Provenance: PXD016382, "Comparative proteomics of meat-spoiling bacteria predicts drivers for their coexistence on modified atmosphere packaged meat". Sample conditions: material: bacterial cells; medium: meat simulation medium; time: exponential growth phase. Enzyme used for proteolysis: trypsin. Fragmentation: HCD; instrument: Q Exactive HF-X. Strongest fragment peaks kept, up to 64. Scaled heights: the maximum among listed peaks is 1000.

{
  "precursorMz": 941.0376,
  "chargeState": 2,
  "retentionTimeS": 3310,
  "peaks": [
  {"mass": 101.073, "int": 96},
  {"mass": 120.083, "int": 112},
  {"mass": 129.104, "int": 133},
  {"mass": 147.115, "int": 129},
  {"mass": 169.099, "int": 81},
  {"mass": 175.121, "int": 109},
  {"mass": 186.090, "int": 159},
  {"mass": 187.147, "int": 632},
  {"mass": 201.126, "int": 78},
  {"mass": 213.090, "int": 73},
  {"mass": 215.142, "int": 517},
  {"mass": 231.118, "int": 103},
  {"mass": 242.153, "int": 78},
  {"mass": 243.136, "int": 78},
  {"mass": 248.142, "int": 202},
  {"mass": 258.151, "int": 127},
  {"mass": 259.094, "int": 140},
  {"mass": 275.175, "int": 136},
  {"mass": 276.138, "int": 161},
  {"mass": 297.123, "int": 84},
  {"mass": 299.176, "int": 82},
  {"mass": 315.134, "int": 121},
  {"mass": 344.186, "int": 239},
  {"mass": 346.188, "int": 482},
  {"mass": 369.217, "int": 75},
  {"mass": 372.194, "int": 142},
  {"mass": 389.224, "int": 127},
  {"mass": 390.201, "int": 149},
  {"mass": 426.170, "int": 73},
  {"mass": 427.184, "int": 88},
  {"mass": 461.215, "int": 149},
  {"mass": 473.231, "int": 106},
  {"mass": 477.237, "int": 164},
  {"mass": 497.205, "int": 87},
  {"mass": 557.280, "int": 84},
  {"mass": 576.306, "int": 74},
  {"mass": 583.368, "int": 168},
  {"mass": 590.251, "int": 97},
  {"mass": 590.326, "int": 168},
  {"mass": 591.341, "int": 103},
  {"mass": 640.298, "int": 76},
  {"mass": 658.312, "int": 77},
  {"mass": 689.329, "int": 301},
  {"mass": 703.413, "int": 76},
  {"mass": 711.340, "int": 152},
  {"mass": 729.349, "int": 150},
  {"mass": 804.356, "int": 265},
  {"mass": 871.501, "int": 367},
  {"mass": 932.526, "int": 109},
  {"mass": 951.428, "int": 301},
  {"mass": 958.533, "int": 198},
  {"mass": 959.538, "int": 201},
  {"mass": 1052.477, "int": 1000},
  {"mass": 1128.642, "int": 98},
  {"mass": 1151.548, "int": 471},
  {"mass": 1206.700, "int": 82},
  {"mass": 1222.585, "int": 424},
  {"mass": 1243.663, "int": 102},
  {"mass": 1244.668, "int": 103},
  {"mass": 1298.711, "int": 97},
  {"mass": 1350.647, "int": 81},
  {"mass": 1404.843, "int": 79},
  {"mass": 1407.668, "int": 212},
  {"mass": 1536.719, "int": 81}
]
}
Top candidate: RVVIDGNPLLEVVSQDK
Assignment confidence: 0.90
Formula: C82H141N23O27
Backbone bonds with an ion: 6 of 16
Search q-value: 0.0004
Protein match: Prolyl oligopeptidase family serine peptidase (RAK27_17360, A0AAW9K6V8)
Protein positions: 6-22
Measured neutral mass: 1880.061 Da
Order not fixed by the main ion series: R1-D5, G6-E11, Q15-D16
Matched peaks: 147.12 = y1; 390.20 = y3; 477.24 = y4; 576.31 = y5; 1298.71 = y12; 583.37 = b5; 1206.70 = b11; 1404.84 = b13; 129.10 = y1-H2O; 372.19 = y3-H2O; 932.53 = precursor-NH3++; 101.07 = Imm-Q
Apparently also in the isolation window: TLEEGQAVTFDVEDGNR/2 at m/z 940.45, with 175.12 = y1; 215.14 = b2; 344.19 = b3; 346.19 = y3; 461.22 = y4; 473.23 = b4; 658.31 = b6; 689.33 = y6; 729.35 = b7; 804.36 = y7; 951.43 = y8; 1052.48 = y9; 1151.55 = y10; 1222.59 = y11; 1350.65 = y12; 1407.67 = y13; 1536.72 = y14